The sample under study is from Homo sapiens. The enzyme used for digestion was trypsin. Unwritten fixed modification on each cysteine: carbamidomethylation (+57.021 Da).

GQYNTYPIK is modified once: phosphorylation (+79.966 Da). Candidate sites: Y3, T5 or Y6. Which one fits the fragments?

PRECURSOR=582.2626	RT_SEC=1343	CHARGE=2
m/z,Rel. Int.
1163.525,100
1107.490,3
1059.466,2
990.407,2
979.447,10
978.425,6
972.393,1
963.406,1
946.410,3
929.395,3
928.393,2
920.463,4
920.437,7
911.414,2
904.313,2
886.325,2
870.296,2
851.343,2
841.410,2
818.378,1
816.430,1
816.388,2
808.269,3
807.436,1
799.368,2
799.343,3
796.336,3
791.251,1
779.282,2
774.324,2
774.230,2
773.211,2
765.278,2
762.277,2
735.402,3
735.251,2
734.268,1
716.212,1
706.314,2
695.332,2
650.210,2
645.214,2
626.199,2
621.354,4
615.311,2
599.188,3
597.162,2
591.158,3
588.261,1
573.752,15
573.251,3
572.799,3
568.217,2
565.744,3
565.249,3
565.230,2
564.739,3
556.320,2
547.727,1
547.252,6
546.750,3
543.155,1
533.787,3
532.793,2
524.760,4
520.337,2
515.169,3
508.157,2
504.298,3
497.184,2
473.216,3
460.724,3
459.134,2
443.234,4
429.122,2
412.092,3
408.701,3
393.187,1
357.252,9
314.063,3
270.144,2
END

Localization to Y3 is in line with b3 at 429.122, y5 at 621.354 and y6 at 735.402; localization to T5 is not. Compatible with b3 at 429.122, y5 at 621.354 and y6 at 735.402: Y3. Not compatible: Y6. The site is Y3, and the peptide is written GQY[Phospho]NTYPIK.

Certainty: firm
Fragment annotation: 573.752 (parent-NH3²⁺), 357.252 (y3), 978.425 (y7), 621.354 (y5), 735.402 (y6), 573.251 (parent-H2O²⁺), 412.092 (b3-NH3), 429.122 (b3), 904.313 (b7), 626.199 (b5-H2O), 886.325 (b7-H2O), 543.155 (b4)